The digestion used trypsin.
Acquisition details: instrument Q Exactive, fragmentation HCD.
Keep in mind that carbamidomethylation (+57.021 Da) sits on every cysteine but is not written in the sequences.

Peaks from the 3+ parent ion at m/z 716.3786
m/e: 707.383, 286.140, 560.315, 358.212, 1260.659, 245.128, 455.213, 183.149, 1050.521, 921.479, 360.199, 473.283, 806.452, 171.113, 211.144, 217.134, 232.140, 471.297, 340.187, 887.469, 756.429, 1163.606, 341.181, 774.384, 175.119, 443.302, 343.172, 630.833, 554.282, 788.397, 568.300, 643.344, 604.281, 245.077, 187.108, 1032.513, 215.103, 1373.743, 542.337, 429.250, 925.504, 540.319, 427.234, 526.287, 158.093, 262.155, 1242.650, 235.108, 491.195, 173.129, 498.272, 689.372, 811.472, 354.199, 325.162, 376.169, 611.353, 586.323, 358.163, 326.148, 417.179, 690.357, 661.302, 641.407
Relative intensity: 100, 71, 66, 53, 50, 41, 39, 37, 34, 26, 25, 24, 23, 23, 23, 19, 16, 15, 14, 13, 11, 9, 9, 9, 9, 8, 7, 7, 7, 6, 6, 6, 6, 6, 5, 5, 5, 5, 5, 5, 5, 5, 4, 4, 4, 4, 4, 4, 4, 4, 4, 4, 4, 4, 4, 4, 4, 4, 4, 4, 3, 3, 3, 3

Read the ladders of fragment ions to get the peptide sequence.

Given a precursor m/z of 716.3786 and a charge of 3+, the neutral mass equals 2146.114 Da.

y ions read from the C-terminal end; the starting point is water plus a proton (19.018):
y1 175.119: +156.101 = R
y2 232.140: +57.021 = G
y3 360.199: +128.059 = Q
y4 473.283: +113.084 = L/I
y5 560.315: +87.032 = S
y6 707.383: +147.068 = F
y7 806.452: +99.069 = V
y8 921.479: +115.027 = D
y9 1050.521: +129.042 = E
y10 1163.606: +113.085 = L/I
y11 1260.659: +97.053 = P
y12 1373.743: +113.084 = L/I
Remaining mass between the last y ion and MH+: 773.38 = residues not identified by this step

Take a proton (1.007) as the start and read the b series from the N-terminus:
b2 171.113: +170.106 = perhaps A + V, or G + L/I (order unknown)
b3 286.140: +115.027 = D
b4 417.179: +131.039 = M
b6 661.302: +244.123 = perhaps F + P, or L/I + M (order unknown)
b7 774.384: +113.082 = L/I
b8 887.469: +113.085 = L/I

Partial sequence: <gap 170.106>DM<gap 244.123>LLPLEDVFSLQGR. L = Leu or Ile.

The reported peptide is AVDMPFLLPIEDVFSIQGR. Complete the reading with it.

170.106 = AV (calculated 170.106)
244.123 = PF (calculated 244.121)
Total: 2146.113 Da calculated, 2146.114 Da from the precursor.

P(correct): 99%
Peak assignments: 158.093 [y1-NH3]; 171.113 [b2]; 175.119 [y1]; 183.149 [int LP-CO]; 187.108 [int VD-CO]; 211.144 [int LP]; 215.103 [int VD]; 217.134 [int PF-CO]; 232.140 [y2]; 235.108 [int FS]; 245.077 [int ED]; 245.128 [int PF]; 286.140 [b3]; 340.187 [int PIE]; 343.172 [y3-NH3]; 354.199 [y6^2]; 358.163 [int IED]; 358.212 [int PFL]; 360.199 [y3]; 376.169 [int MPF]; 417.179 [b4]; 455.213 [int PIED]; 471.297 [int PFLL]; 473.283 [y4]; 491.195 [int DMPF]; 554.282 [int PIEDV]; 560.315 [y5]; 630.833 [y11^2]; 661.302 [b6]; 689.372 [y6-H2O]; 690.357 [y6-NH3]; 707.383 [y6]; 774.384 [b7]; 806.452 [y7]; 887.469 [b8]; 921.479 [y8]; 1032.513 [y9-H2O]; 1050.521 [y9]; 1163.606 [y10]; 1242.650 [y11-H2O]; 1260.659 [y11]; 1373.743 [y12]